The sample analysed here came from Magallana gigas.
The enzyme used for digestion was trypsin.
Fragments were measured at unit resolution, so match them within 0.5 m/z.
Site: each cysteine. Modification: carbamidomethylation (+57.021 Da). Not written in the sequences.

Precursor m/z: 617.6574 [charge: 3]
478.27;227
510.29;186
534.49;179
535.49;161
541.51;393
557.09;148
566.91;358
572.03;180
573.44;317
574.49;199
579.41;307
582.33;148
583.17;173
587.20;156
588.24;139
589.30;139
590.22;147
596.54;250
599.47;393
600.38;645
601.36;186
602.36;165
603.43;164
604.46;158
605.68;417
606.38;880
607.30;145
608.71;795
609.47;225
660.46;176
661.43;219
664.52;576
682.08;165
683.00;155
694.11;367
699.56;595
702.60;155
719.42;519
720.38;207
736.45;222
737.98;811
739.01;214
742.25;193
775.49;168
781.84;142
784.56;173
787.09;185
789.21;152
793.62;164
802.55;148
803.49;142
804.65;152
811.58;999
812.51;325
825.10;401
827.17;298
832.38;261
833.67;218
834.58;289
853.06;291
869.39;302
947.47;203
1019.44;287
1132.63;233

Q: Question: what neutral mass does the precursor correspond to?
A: Using (m/z − 1.00728) × 3, the mass is 1849.950 Da.

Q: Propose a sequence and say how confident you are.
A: IAVYSCPLDILQTETK
Probability correct: 0.99

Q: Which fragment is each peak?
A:
606.38 → y5+
737.98 → b13++
719.42 → y6+
566.91 → b10++
579.41 → y10++
869.39 → y15++
853.06 → b15++
1019.44 → b9+
832.38 → y7+
1132.63 → b10+
478.27 → y4+
720.38 → y6+ iso1
947.47 → y8+
510.29 → b9++
784.56 → y13++
802.55 → b14++
607.30 → y5+ iso1

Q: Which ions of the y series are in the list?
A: y4, y5, y6, y7, y8, y10, y13 and y15.